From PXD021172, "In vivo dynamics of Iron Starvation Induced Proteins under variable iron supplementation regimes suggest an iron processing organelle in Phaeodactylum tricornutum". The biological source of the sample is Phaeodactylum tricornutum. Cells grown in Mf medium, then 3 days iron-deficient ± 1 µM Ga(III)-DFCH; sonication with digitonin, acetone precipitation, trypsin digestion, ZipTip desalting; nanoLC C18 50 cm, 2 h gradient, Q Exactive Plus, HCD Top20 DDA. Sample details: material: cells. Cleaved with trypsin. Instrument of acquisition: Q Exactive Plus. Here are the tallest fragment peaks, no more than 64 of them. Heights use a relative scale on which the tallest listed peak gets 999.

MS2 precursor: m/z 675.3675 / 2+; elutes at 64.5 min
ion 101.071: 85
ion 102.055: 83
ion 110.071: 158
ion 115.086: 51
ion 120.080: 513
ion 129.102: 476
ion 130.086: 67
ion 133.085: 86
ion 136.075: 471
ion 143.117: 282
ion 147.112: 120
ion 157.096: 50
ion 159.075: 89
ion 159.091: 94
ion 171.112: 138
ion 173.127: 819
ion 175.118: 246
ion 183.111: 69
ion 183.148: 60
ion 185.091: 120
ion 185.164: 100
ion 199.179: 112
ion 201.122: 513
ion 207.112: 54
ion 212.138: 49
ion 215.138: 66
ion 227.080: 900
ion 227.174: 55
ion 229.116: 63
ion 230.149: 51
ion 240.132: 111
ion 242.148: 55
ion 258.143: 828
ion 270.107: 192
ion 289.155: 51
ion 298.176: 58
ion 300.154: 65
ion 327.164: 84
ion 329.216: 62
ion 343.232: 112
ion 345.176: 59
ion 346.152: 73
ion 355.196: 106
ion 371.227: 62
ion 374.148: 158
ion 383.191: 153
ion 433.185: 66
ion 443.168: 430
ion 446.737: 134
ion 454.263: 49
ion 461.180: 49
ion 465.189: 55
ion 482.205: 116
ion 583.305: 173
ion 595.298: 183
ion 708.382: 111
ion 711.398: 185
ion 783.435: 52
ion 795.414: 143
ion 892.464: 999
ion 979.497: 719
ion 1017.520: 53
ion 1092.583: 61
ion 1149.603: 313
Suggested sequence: SLGLSPSIIFC[Carbamidomethyl]R
Est. probability: 0.99
Modifications: carbamidomethylation on C11; Precursor mass error: +2.3 ppm; Bonds covered: 8 of 11; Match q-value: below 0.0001; Protein: CTP synthase (glutamine hydrolyzing) (PTTT1_LOCUS34962, A0A8J9S9G7); Taxon: Phaeodactylum tricornutum; Order not fixed by the main ion series: S1-L2, I9-C11
What each peak is: 120.080 imm F, 143.117 int. LG-CO, 157.096 int. SP-CO, 171.112 int. LG, 173.127 a2, 175.118 y1, 183.111 b2-H2O, 185.091 int. SP, 199.179 int. II-CO, 201.122 b2, 227.174 int. II, 230.149 a3, 240.132 b3-H2O, 258.143 b3, 298.176 int. LSP, 343.232 a4, 355.196 int. GLSP, 371.227 b4, 446.737 y7++, 465.189 y3-NH3, 595.298 y4, 708.382 y5, 795.414 y6, 892.464 y7, 979.497 y8, 1092.583 y9, 1149.603 y10